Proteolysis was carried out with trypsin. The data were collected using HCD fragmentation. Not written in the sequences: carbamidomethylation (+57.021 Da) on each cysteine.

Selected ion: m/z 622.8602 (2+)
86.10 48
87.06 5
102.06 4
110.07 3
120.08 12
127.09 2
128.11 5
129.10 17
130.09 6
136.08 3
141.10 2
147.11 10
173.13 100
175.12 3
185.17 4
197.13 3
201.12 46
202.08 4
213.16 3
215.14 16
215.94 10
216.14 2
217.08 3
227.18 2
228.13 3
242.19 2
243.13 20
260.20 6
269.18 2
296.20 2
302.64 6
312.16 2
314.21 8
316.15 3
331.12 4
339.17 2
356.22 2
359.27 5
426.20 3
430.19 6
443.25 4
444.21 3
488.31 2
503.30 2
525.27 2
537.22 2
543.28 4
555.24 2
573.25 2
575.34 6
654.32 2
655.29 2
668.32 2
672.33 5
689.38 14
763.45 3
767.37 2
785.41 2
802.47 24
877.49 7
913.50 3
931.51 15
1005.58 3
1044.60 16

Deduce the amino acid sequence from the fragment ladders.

Precursor m/z 622.8602 at 2+ works out to 1243.706 Da neutral mass.

y ladder, starting at 19.018 for water plus a proton, read from the C-terminus:
y1 147.11: +128.09 = K
y2 260.20: +113.09 = L/I
y3 359.27: +99.07 = V
y4 488.31: +129.04 = E
y5 575.34: +87.03 = S
y6 689.38: +114.04 = N
y7 802.47: +113.09 = L/I
y8 931.51: +129.04 = E
y9 1044.60: +113.09 = L/I
Delta (MH+ - last y): 200.11 = possibly L/I + S, or T + V

b series, read from the N-terminus, starting from a proton (1.007):
b2 201.12: +200.11 = possibly L/I + S, or T + V
b3 314.21: +113.09 = L/I
b4 443.25: +129.04 = E

Reading, N- to C-terminus: <gap 200.11>LELNSEVLK (unresolved stretches are given as masses). I and L are not distinguished.

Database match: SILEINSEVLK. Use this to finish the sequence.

- SI: calculated 200.116, observed 200.11
Total: 1243.702 Da calculated, 1243.706 Da from the precursor.

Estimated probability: 99%
Identified fragments: {"immonium L/I": 86.10, "immonium N": 87.06, "immonium E": 102.06, "y1-H2O": 129.10, "y1-NH3": 130.09, "y1": 147.11, "a2": 173.13, "int(VL-CO)": 185.17, "b2": 201.12, "int(NS)": 202.08, "int(VL)": 213.16, "int(LE-CO)": 215.14, "int(SE)": 217.08, "int(IL)": 227.18, "int(IN)": 228.13, "y2-H2O": 242.19, "int(LE)": 243.13, "y2": 260.20, "b3-H2O": 296.20, "b3": 314.21, "int(NSE)": 331.12, "int(ILE)": 356.22, "y3": 359.27, "int(NSEV)": 430.19, "b4": 443.25, "int(EINS)": 444.21, "y4": 488.31, "y5": 575.34, "y6": 689.38, "y7": 802.47, "y8-H2O": 913.50, "y8": 931.51, "y9": 1044.60}